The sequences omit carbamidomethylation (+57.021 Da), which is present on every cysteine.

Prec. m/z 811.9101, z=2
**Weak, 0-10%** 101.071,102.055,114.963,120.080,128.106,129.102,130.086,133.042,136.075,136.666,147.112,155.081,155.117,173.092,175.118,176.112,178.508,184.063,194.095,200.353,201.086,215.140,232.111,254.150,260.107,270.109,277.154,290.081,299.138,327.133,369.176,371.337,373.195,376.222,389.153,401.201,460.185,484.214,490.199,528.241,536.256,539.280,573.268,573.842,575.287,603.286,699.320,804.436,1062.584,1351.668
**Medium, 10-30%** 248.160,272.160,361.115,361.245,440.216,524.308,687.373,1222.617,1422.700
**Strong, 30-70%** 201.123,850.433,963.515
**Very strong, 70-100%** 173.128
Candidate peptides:
  TVAECVLYYYLTK, probability 0.99
Modified residues: only the fixed ones
Calculated monoisotopic mass: 1621.8062 Da
Precursor error: -0.3 ppm
Explained intensity: 84%
Bonds covered: 11 of 12
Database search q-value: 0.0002
Matched peaks: {"102.06": "imm. E", "129.10": "y1-H2O", "130.09": "y1-NH3", "133.04": "imm. C(cam)", "136.08": "imm. Y", "147.11": "y1", "173.09": "int(AE-CO)", "173.13": "a2", "201.09": "int(AE)", "201.12": "b2", "215.14": "int(LT)", "232.11": "int(CV-CO)", "248.16": "y2", "254.15": "b3-H2O", "260.11": "int(CV)", "272.16": "b3", "277.15": "int(LY)", "290.08": "int(EC)", "299.14": "int(YY-CO)", "327.13": "int(YY)", "361.12": "int(AEC)", "361.25": "y3", "376.22": "int(VLY)", "401.20": "b4", "440.22": "int(LYY)", "460.19": "int(VAEC)", "490.20": "int(YYY)", "524.31": "y4", "536.26": "int(CVLY)", "687.37": "y5", "850.43": "y6", "963.52": "y7", "1062.58": "y8", "1222.62": "y9", "1351.67": "y10", "1422.70": "y11"}

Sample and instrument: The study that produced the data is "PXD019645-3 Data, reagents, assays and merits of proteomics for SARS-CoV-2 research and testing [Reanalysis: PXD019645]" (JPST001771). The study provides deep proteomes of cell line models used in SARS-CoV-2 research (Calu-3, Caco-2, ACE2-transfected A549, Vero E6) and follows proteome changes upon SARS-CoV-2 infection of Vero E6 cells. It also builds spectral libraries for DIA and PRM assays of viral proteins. Conditions of this sample: material: cells. Protein cleavage by trypsin. For these measurements the instrument was Orbitrap Fusion Lumos.